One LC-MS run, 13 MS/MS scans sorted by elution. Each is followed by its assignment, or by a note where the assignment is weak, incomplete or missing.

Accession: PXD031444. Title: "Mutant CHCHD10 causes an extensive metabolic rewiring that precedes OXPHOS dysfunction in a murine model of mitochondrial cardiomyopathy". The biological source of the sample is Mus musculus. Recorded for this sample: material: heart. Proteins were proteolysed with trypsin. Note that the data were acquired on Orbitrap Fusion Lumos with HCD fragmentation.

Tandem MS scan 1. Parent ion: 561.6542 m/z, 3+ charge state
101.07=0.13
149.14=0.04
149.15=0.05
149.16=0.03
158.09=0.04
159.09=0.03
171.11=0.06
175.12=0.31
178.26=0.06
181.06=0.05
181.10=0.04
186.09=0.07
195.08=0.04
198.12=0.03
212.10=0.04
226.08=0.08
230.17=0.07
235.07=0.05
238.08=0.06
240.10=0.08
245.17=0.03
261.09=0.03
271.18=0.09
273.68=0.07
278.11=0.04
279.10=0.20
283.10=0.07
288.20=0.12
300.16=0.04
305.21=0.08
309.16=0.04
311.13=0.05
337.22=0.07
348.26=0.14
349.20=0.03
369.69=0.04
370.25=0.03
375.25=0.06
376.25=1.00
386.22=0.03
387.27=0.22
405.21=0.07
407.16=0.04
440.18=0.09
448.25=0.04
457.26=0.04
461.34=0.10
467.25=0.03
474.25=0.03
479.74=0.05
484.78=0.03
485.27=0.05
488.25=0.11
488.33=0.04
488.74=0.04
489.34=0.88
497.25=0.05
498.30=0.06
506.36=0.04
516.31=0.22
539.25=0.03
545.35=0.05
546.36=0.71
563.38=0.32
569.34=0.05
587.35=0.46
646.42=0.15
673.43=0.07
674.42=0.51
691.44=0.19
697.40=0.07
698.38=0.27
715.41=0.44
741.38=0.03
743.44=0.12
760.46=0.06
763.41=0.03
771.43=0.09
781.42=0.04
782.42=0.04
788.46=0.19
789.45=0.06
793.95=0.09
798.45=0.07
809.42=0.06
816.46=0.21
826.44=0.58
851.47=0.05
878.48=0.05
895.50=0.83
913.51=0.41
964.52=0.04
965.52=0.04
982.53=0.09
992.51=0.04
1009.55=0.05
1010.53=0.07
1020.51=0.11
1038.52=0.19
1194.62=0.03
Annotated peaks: nothing assigned
Likeliest peptide: not identified

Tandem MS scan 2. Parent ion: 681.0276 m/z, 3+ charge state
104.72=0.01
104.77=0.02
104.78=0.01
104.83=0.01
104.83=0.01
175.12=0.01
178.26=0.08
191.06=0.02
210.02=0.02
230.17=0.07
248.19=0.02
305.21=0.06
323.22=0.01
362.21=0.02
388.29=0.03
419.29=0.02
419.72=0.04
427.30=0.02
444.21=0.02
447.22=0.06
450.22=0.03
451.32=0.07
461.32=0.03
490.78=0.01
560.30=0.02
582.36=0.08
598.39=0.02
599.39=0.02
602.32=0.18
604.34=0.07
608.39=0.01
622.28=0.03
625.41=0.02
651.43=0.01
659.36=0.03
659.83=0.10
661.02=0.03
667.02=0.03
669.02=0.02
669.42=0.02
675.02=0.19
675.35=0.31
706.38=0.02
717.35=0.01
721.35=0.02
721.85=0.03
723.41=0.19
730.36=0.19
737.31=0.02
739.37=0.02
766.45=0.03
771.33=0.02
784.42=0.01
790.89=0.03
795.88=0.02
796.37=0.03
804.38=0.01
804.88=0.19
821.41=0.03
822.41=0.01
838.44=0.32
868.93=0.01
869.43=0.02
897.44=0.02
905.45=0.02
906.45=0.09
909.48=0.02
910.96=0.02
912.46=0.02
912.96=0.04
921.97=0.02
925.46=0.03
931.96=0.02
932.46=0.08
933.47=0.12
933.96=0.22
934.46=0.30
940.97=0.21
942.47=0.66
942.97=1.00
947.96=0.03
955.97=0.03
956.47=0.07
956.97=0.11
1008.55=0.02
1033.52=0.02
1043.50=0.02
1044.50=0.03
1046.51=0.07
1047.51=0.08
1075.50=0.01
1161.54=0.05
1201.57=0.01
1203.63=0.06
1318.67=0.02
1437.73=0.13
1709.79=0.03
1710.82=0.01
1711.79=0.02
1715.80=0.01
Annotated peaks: 451.32 y1, 582.36 y2, 934.46 y5, 1033.52 y6, 1203.63 y8, 602.32 y8(2+), 1318.67 y9, 659.83 y9(2+), 717.35 y10(2+), 790.89 y11(2+), 461.32 b1, 608.39 b2, 723.41 b3, 362.21 b3(2+), 838.44 b4, 419.72 b4(2+), 909.48 b5, 1008.55 b6, 730.36 b10(2+), 795.88 b11(2+), 706.38 b3-NH3, 821.41 b4-NH3, 721.35 b10-H2O(2+), 721.85 b10-NH3(2+), 675.02 p-H2O(3+), 675.35 p-NH3(3+), 305.21 intact tag, 796.37 b11(2+) iso1
Likeliest peptide: [TMTpro]-RFDDAVVQSDMK[TMTpro] plus a sodium ion in place of a proton (+21.982 Da), site not determined
Confidence: 0.90

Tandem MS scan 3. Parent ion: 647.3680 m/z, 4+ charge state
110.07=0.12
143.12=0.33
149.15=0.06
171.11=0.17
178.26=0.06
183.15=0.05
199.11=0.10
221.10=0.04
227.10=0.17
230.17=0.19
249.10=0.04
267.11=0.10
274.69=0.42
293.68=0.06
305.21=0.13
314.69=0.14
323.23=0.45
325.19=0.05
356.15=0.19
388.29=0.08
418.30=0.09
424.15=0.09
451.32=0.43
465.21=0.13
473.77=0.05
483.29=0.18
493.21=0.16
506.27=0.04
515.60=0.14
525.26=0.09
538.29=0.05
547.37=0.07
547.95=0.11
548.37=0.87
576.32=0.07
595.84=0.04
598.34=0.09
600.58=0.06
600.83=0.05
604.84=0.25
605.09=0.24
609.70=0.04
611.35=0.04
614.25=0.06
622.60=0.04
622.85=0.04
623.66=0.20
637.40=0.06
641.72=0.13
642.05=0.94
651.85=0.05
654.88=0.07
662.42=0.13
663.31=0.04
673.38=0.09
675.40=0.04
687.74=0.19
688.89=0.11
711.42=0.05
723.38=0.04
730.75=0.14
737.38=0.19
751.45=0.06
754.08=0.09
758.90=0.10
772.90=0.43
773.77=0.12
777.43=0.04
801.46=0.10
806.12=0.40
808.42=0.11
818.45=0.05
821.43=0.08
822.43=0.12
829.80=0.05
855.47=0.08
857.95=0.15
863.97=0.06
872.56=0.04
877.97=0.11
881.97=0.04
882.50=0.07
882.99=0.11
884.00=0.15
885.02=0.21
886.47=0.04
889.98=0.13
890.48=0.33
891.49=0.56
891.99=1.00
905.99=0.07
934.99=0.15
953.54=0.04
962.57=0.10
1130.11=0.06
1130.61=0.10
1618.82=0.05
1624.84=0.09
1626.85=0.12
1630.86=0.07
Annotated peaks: 451.32 y1, 548.37 y2, 274.69 y2(2+), 662.42 y3, 872.56 y5, 598.34 y8(2+), 654.88 y9(2+), 711.42 y10(2+), 822.43 b12(2+), 857.95 b13(2+), 801.46 y12-H2O(2+), 110.07 immonium H, 305.21 intact tag
Likeliest peptide: [TMTpro]-VAPEEHPTLLTEAPLNPK[TMTpro] and a sodium ion in place of a proton (+21.982 Da), position not fixed by the fragments
Confidence: 0.40

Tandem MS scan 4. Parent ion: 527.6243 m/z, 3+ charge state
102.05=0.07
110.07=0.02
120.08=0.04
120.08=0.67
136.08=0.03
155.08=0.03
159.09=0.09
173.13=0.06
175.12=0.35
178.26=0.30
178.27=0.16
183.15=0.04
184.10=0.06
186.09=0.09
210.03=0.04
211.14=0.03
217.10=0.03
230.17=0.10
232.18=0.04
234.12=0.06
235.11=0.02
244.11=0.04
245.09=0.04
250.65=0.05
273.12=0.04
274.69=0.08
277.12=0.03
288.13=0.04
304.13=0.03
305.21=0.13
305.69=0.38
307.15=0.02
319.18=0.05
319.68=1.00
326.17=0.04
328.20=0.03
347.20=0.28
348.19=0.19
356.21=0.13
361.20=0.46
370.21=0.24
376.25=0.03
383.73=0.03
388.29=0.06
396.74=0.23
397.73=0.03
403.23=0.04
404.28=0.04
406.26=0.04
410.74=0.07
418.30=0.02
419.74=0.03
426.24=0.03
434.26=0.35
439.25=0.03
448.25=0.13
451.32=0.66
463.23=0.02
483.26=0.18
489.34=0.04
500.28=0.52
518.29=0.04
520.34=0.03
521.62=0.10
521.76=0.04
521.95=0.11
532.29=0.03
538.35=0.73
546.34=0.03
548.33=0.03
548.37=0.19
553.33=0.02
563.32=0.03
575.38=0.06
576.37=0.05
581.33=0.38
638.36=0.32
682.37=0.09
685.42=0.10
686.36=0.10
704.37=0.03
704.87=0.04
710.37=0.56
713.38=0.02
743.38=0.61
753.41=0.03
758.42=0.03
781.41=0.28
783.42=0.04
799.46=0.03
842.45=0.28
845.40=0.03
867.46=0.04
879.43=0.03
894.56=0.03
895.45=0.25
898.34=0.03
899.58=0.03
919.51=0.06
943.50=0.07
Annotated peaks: 175.12 y1, 403.23 y3, 500.28 y4, 250.65 y4(2+), 686.36 y5, 743.38 y6, 842.45 y7, 943.50 y8, 404.28 b1, 638.36 b3, 319.68 b3(2+), 370.21 b4(2+), 419.74 b5(2+), 448.25 b6(2+), 273.12 y2-NH3, 483.26 y4-NH3, 361.20 b4-H2O(2+), 410.74 b5-H2O(2+), 439.25 b6-H2O(2+), 532.29 b7-H2O(2+), 521.62 p-H2O(3+), 326.17 int. PLD, 110.07 immonium H, 159.09 immonium W, 305.21 intact tag, 521.95 p-H2O(3+) iso1
Likeliest peptide: [TMTpro]-VD[Dehydrated]HTVGWPLDR
Confidence: 0.90

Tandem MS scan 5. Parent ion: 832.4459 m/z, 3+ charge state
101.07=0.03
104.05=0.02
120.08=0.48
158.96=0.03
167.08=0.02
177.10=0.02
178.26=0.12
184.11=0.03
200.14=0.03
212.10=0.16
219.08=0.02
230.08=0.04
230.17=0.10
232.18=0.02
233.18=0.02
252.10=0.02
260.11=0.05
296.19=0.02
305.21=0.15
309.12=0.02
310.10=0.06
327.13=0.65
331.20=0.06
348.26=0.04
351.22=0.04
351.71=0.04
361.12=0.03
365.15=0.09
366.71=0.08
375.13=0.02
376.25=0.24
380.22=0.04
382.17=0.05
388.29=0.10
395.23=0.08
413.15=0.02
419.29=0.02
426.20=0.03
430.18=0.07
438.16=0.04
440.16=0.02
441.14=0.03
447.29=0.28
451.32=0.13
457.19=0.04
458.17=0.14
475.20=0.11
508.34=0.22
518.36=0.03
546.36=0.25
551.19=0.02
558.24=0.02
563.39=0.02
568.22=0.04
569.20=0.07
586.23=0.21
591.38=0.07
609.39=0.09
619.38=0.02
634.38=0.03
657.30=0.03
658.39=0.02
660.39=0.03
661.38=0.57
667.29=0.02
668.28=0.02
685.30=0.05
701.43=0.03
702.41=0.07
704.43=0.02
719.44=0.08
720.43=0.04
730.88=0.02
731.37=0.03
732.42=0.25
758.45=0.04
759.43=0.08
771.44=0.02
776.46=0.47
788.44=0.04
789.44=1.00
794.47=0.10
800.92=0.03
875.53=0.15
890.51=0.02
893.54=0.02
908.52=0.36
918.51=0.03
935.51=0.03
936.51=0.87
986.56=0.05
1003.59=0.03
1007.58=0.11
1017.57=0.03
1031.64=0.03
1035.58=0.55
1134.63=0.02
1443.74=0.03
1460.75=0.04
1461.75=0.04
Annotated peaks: nothing assigned
Likeliest peptide: unknown

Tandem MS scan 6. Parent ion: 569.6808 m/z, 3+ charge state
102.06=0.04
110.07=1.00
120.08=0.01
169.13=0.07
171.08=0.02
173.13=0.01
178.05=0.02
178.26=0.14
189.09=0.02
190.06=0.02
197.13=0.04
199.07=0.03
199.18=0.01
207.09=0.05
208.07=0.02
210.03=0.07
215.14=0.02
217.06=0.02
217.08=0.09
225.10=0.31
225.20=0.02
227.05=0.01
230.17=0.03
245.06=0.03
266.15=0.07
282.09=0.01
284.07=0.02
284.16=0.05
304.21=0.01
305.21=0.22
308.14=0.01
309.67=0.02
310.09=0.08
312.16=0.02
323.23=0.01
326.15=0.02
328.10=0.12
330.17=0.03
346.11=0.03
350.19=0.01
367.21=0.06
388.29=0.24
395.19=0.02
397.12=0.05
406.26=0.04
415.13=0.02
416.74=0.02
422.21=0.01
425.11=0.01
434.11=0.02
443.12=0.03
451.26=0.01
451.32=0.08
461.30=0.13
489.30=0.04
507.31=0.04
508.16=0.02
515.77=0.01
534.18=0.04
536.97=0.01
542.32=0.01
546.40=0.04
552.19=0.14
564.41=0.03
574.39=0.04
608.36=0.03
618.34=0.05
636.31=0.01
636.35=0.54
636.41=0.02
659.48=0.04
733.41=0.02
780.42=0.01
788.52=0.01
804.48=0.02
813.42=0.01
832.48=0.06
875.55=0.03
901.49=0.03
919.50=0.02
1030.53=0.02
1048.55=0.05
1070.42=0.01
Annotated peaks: nothing assigned
Likeliest peptide: unidentified

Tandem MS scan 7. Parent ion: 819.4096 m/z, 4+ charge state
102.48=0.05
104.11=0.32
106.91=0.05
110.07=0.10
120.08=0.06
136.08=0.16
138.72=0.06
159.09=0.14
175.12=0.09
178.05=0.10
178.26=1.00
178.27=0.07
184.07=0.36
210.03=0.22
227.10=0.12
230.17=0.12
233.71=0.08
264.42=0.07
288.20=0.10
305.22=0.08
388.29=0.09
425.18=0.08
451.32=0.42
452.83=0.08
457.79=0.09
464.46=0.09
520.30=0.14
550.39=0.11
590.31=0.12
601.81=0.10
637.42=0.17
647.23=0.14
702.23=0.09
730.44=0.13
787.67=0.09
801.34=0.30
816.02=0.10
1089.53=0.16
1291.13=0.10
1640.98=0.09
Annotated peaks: 451.32 y1, 550.39 y2, 637.42 y3, 520.30 b2, 730.44 b4, 1089.53 b7, 136.08 immonium Y, 305.22 intact tag
Likeliest peptide: [TMTpro]-SQPIDDEIYEELPEEEEDTASVK[TMTpro] isolated at M+1
Confidence: 0.90

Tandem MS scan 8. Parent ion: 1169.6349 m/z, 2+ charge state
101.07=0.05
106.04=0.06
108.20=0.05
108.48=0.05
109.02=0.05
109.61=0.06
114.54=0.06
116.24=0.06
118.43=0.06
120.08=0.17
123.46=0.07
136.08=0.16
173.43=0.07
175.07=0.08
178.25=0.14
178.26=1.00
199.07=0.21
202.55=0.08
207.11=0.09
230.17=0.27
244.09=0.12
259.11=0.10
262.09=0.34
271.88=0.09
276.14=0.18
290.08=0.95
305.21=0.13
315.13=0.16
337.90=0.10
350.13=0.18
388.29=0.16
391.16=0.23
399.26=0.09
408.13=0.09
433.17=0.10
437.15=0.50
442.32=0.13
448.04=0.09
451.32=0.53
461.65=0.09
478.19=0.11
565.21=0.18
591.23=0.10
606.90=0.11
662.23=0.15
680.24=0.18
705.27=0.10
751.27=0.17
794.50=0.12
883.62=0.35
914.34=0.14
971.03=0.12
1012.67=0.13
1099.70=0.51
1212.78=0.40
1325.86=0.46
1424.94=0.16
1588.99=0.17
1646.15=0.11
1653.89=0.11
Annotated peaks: 451.32 y1, 883.62 y2, 1012.67 y3, 1099.70 y4, 1212.78 y5, 1325.86 y6, 1424.94 y7, 794.50 y8(2+), 290.08 b2, 437.15 b3, 565.21 b4, 680.24 b5, 751.27 b6, 914.34 b7, 662.23 b5-H2O, 262.09 a2, 244.09 int. QD, 276.14 int. FQ, 315.13 int. QDA, 350.13 int. DAY, 391.16 int. FQD, 478.19 int. QDAY, 101.07 immonium Q, 120.08 immonium F, 136.08 immonium Y, 305.21 intact tag
Likeliest peptide: C[Carbamidomethyl]EFQDAYVLLSEK[TMTpro]K[TMTpro]
Confidence: 0.99

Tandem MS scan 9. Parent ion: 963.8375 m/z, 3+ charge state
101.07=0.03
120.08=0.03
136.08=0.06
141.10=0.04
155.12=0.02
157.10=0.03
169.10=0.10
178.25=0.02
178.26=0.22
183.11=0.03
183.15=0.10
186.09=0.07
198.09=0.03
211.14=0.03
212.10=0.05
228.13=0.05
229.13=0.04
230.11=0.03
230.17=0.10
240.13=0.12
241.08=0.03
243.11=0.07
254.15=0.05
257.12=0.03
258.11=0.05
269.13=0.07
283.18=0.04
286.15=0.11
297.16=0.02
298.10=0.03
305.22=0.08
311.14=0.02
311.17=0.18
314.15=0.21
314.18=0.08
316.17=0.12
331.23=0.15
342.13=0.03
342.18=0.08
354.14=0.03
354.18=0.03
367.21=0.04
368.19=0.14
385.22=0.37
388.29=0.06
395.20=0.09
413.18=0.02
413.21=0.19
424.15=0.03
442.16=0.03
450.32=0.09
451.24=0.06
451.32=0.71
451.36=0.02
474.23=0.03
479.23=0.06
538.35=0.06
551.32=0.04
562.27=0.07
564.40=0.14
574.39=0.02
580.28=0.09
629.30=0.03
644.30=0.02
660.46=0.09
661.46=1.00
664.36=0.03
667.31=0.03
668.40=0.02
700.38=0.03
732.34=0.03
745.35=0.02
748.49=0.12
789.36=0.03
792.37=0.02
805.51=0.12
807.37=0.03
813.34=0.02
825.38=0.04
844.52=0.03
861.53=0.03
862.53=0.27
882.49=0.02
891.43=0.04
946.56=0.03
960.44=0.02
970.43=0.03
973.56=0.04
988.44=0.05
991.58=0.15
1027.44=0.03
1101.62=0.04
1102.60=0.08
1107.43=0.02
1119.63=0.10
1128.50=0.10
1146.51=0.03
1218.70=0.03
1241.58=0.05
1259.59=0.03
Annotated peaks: 451.32 y1, 564.40 y2, 661.46 y3, 331.23 y3(2+), 748.49 y4, 805.51 y5, 862.53 y6, 991.58 y7, 1119.63 y8, 1218.70 y9, 186.09 b3, 257.12 b4, 314.15 b5, 413.21 b6, 891.43 b10, 844.52 y6-H2O, 973.56 y7-H2O, 1101.62 y8-H2O, 1102.60 y8-NH3, 551.32 y8-H2O(2+), 395.20 b6-H2O, 101.07 a2, 229.13 a4, 286.15 a5, 385.22 a6, 141.10 int. PA-CO, 157.10 int. GV, 169.10 int. PA, 183.15 int. PI-CO, 211.14 int. PI, 228.13 int. VQ, 230.11 int. QE-CO, 243.11 int. GGAG, 254.15 int. GVP, 258.11 int. QE, 311.14 int. FY, 316.17 int. PAF, 479.23 int. PAFY, 580.28 int. PAFYT, 667.31 int. PAFYTS, 120.08 immonium F, 136.08 immonium Y, 305.22 intact tag
Likeliest peptide: AGGAGVPAFYTSTGYGTLVQEGGSPIK[TMTpro]
Confidence: 0.99

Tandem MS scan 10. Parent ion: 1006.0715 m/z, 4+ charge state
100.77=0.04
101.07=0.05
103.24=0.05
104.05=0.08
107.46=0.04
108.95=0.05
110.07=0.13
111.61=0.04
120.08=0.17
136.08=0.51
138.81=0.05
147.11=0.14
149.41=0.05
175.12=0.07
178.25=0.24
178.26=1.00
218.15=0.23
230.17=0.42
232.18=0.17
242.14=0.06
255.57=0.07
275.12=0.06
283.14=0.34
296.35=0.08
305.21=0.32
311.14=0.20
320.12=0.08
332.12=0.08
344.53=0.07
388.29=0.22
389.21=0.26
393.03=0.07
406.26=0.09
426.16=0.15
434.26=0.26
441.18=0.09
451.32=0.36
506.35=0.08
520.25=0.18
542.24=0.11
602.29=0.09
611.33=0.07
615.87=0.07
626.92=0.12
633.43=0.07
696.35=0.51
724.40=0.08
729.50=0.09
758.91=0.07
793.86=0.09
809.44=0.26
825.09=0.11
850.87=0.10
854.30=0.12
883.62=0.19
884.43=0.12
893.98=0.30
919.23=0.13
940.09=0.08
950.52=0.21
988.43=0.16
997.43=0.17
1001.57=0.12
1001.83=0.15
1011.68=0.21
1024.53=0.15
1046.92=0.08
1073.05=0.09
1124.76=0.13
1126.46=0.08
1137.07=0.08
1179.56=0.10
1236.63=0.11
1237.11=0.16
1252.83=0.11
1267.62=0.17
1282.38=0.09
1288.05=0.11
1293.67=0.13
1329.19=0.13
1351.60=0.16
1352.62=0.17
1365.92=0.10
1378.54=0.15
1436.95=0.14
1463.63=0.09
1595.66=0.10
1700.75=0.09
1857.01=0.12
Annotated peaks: 451.32 y1, 883.62 y2, 1011.68 y3, 506.35 y3(2+), 1124.76 y4, 1252.83 y5, 626.92 y5(2+), 1365.92 y6, 1436.95 y7, 434.26 b1, 696.35 b3, 809.44 b4, 1024.53 b6, 1267.62 b8, 893.98 b10(2+), 950.52 b11(2+), 1137.07 b14(2+), 1236.63 b16(2+), 406.26 a1, 1001.57 p-H2O(4+), 1001.83 p-NH3(4+), 633.43 int. SK[TMTpro]I, 101.07 immonium Q, 120.08 immonium F, 305.21 intact tag
Likeliest peptide: [TMTpro]-EFDISQQN[Deamidated]SK[TMTpro]IEDEQALALQLQK[TMTpro]K[TMTpro]
Confidence: 0.75
Also possible: [TMTpro]-EFDISQQ[Deamidated]NSK[TMTpro]IEDEQALALQLQK[TMTpro]K[TMTpro] 0.20

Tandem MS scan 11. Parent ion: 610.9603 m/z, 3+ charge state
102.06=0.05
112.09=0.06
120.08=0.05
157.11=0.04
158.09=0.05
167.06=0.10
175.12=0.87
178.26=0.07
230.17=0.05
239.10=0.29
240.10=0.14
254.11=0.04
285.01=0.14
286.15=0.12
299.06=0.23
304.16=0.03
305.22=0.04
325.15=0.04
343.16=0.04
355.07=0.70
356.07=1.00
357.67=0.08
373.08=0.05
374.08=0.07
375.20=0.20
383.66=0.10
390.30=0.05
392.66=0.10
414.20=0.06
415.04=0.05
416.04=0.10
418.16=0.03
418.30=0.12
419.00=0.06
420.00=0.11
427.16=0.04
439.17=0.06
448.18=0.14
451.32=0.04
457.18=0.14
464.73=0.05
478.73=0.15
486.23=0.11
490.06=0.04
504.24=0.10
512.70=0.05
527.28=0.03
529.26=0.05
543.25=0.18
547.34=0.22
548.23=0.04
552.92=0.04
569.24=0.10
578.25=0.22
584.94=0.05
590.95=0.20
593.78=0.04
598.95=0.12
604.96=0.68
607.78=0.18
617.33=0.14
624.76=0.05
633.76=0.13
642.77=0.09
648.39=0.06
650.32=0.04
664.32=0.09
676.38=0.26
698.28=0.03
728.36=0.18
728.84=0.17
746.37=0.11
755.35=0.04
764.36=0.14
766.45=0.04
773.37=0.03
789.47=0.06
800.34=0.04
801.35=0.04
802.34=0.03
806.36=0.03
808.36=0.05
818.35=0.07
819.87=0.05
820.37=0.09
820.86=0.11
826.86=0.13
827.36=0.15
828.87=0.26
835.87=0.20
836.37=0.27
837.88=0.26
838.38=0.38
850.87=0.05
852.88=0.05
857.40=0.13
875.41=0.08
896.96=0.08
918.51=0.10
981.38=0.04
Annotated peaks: 175.12 y1, 304.16 y2, 375.20 y3, 504.24 y4, 617.33 y5, 392.66 y6(2+), 457.18 y7(2+), 578.25 y9(2+), 642.77 y10(2+), 418.30 b1, 547.34 b2, 676.38 b3, 789.47 b4, 918.51 b5, 157.11 y1-H2O, 158.09 y1-NH3, 286.15 y2-H2O, 486.23 y4-H2O, 383.66 y6-H2O(2+), 448.18 y7-H2O(2+), 512.70 y8-H2O(2+), 569.24 y9-H2O(2+), 633.76 y10-H2O(2+), 698.28 y11-H2O(2+), 390.30 a1, 648.39 a3, 604.96 p-H2O(3+), 102.06 immonium E, 112.09 immonium R-NH3, 305.22 intact tag
Likeliest peptide: [TMTpro]-IEELEEEIEAER + a calcium ion in place of two protons (+37.947 Da) (site open)
Confidence: 0.45
Also possible: [TMTpro]-IEELEEELEAER and a calcium ion in place of two protons (+37.947 Da), position not fixed by the fragments 0.45

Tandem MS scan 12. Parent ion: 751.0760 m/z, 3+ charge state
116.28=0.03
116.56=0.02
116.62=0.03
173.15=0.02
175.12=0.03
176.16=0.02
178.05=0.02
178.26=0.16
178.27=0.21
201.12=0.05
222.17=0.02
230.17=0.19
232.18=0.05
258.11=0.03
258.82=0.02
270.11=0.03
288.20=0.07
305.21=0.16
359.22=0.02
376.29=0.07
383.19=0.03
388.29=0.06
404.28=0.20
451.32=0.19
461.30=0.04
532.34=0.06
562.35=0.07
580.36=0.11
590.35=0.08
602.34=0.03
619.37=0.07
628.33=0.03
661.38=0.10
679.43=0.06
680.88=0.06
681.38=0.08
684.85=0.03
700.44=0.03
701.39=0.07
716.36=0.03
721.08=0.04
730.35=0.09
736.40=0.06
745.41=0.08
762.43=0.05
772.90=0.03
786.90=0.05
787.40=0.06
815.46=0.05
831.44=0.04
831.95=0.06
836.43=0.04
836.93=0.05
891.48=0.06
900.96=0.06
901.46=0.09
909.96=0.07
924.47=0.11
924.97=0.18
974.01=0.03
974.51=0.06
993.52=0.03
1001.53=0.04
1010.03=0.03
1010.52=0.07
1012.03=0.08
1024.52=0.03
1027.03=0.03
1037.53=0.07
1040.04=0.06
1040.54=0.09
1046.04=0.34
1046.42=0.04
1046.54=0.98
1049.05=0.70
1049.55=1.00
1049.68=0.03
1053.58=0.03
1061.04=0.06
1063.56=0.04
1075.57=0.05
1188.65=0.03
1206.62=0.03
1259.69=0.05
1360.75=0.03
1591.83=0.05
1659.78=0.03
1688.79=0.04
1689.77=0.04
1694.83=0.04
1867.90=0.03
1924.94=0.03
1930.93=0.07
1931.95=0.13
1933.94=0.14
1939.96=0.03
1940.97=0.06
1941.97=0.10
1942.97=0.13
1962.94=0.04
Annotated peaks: 451.32 y1, 602.34 y2, 974.51 y5, 1075.57 y6, 1188.65 y7, 1259.69 y8, 1360.75 y9, 680.88 y9(2+), 745.41 y10(2+), 831.44 y12(2+), 924.47 y14(2+), 404.28 b1, 461.30 b2, 590.35 b3, 661.38 b4, 762.43 b5, 891.48 b6, 1063.56 b8, 736.40 y10-H2O(2+), 787.40 y11-NH3(2+), 376.29 a1, 562.35 a3, 305.21 intact tag, 681.38 y9(2+) iso1, 831.95 y12(2+) iso1, 924.97 y14(2+) iso1
Likeliest peptide: [TMTpro]-VGEATETALTC[Carbamidomethyl]LVEK[TMTpro] with a sodium ion in place of a proton (+21.982 Da); the site is not settled
Confidence: 0.90

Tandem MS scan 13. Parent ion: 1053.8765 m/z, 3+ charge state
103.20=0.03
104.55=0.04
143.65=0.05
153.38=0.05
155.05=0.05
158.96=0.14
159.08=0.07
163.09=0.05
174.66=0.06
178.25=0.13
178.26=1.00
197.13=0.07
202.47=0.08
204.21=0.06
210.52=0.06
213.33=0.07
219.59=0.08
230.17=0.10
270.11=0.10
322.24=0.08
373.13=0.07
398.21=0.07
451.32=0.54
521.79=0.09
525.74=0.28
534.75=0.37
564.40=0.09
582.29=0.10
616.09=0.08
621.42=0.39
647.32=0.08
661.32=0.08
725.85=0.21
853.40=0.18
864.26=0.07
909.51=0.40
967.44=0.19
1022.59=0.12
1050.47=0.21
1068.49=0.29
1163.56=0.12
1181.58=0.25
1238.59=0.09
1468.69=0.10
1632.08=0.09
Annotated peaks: 451.32 y1, 564.40 y2, 621.42 y3, 909.51 y5, 1022.59 y6, 853.40 b4, 967.44 b5, 1068.49 b6, 1181.58 b7, 1238.59 b8, 1468.69 b10, 1050.47 b6-H2O, 1163.56 b7-H2O, 159.08 int. GT, 373.13 int. EDQ
Likeliest peptide: [TMTpro]-W[Dioxidation]NTDNTLGTEIAIEDQIC[Carbamidomethyl]QGLK[TMTpro]
Confidence: 0.85